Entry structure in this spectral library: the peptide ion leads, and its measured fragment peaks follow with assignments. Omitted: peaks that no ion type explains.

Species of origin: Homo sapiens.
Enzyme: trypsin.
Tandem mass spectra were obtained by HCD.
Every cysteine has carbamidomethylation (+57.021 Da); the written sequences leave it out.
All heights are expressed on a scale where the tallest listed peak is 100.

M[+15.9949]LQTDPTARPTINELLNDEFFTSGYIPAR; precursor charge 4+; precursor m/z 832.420
120.081 100 imm. F
136.076 17 imm. Y
175.120 14 y1
230.078 8 ND internal
233.132 26 a2
261.128 18 b2
326.182 7 y3-NH3
343.209 100 y3
359.121 8 NDE internal
389.184 29 b3
456.295 32 y4
605.264 24 b5
619.359 23 y5
676.379 80 y6
763.412 69 y7
792.884 29 b14++
793.389 45 b14++ 13C
840.918 8 b15-NH3++
849.434 31 b15++
864.458 74 y8
897.448 8 b16-NH3++
905.980 8 b16++
1011.528 51 y9
1158.593 25 y10
1341.668 7 b12
Conf.: 99%

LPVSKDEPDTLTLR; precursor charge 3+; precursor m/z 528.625
158.092 26 y1-NH3
169.133 61 PV-CO internal
175.119 35 y1
183.149 21 a2
187.144 13 TL-CO internal
197.128 29 PV internal
211.144 18 b2
215.139 14 TL internal
216.134 28 SK internal
389.250 55 y3
408.233 24 y7++
460.202 12 SKDE internal
490.931 67 y13+++
502.334 41 y4
594.317 23 y10++
603.382 77 y5
628.830 13 y11-H2O++
637.831 69 y11++
656.323 23 PVSKDE internal
687.366 46 y12++
718.408 37 y6
735.891 41 y13++
815.460 100 y7
944.505 31 y8
1059.530 63 y9
1274.658 15 y11
Conf.: 99%

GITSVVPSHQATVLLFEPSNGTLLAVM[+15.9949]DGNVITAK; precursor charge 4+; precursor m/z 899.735
143.119 27 a2
147.113 22 y1
218.151 24 y2
277.120 18 FE internal
319.199 87 y3
432.282 44 y4
440.251 45 b5-H2O
458.261 20 b5
557.331 19 b6
580.809 21 b12-H2O++
589.814 19 b12++
630.341 50 b13-H2O++
639.345 41 b13++
686.886 20 b14-H2O++
695.885 40 b14++
702.418 44 y7
752.433 27 b15++
817.443 72 y8
908.980 100 y18++
964.482 100 y9
1063.547 81 y10
1070.583 25 y11-CH4SO
1134.588 95 y11
1247.673 52 y12
1277.698 36 b13
1360.755 21 y13
1390.773 38 b14
Conf.: 99%